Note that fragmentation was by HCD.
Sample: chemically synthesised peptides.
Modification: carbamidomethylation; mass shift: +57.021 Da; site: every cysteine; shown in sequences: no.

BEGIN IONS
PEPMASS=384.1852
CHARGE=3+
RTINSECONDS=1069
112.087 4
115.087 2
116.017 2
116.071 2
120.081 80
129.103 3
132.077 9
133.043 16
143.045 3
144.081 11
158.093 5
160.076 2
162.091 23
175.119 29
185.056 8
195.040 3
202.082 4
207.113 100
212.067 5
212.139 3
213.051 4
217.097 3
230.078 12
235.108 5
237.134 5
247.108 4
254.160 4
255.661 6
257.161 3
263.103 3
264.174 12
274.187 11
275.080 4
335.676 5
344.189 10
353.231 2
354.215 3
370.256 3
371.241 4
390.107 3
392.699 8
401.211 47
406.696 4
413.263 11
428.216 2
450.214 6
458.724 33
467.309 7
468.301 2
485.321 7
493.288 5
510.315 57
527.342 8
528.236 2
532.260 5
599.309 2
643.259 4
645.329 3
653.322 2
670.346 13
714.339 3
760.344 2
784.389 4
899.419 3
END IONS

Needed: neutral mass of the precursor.
Computed: 1149.534 Da. Method: (m/z − 1.00728) × 3.

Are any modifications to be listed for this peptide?
No modification to report.

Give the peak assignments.
y1 +R (175.12); y2 +V (274.19); y4 +PR (527.34); y4++ (264.17); y5++ +C (344.19); y6++ +N (401.21); y7++ +D (458.72); y8++ +F (532.26); b2 +SF (235.11); y1-NH3 (158.09); y2-NH3 (257.16); y3-NH3 (413.26); y4-NH3 (510.32); y4-NH3++ (255.66); y5-NH3 (670.35); y5-NH3++ (335.68); y6-NH3 (784.39); y6-NH3++ (392.70); y7-NH3 (899.42); y7-NH3++ (450.21); b2-H2O (217.10); a2 (207.11); internal DN-CO (202.08); internal DN (230.08); internal PR (254.16); internal FD (263.10); internal NC (275.08); internal PRV (353.23); internal DNC (390.11); internal NCPR (528.24); imm R-NH3 (112.09); imm F (120.08); imm C(cam) (133.04)

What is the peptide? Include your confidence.
SFDNCPRVR
Confidence in the match: very strong

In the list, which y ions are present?
y1, y2, y4, y5, y6, y7 and y8.

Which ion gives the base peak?
m/z 207.113 is identified as a2, representing the first 2 residues (SF), charge 1+, minus CO.

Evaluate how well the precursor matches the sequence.
The computed m/z is 384.1856; the error is therefore -1.0 ppm.

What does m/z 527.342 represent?
The ion observed at m/z 527.342 is y4. It represents the last 4 residues (PRVR), charge 1+.